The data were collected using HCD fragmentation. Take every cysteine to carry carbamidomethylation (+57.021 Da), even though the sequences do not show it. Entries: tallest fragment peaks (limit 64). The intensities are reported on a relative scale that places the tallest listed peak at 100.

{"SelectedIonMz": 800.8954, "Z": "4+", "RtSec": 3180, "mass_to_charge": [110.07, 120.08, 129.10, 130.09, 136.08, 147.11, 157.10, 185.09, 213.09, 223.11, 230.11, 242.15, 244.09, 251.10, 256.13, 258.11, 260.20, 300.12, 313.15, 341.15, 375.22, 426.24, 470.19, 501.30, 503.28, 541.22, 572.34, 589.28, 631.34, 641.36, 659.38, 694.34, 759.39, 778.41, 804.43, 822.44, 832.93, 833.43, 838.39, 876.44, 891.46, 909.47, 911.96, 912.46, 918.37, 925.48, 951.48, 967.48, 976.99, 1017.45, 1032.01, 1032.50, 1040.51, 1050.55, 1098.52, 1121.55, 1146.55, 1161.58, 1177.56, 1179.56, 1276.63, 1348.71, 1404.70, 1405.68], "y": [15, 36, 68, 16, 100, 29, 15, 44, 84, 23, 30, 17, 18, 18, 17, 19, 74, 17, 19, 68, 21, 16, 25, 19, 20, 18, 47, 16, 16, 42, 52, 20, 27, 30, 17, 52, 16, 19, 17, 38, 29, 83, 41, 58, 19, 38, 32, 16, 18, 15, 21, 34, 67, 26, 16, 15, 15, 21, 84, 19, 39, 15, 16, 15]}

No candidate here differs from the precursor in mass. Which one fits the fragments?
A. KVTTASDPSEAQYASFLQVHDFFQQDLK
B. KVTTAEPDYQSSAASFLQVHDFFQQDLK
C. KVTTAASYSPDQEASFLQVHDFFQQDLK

Option: C; peptide: KVTTAASYSPDQEASFLQVHDFFQQDLK. The matched b and y ions number 17 for A, 18 for B and 23 for C.

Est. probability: 99%
Peak identities: 110.07 is imm H, 120.08 is imm F, 129.10 is y1-H2O, 130.09 is y1-NH3, 136.08 is imm Y, 147.11 is y1, 157.10 is int. SP-CO, 185.09 is int. SP, 213.09 is int. PD, 223.11 is int. SY-CO, 230.11 is int. AAS, 242.15 is b5-H2O^2+, 244.09 is int. DQ, 251.10 is int. SY, 258.11 is int. QE, 260.20 is y2, 300.12 is int. SPD, 341.15 is int. PDQ, 375.22 is y3, 470.19 is int. PDQE, 501.30 is b5, 503.28 is y4, 541.22 is int. PDQEA, 572.34 is b6, 589.28 is y9^2+, 631.34 is y5, 641.36 is b7-H2O, 659.38 is b7, 694.34 is y11-NH3^2+, 759.39 is y12^2+, 778.41 is y6, 804.43 is b8-H2O, 822.44 is b8, 832.93 is y13^2+, 833.43 is y13^2+ 13C, 876.44 is y14^2+, 891.46 is b9-H2O, 909.47 is b9, 911.96 is y15^2+, 912.46 is y15^2+ 13C, 925.48 is y7, 967.48 is y16-H2O^2+, 1032.01 is y17-NH3^2+, 1040.51 is y8, 1121.55 is b11, 1146.55 is y19^2+, 1177.56 is y9, 1276.63 is y10, 1404.70 is y11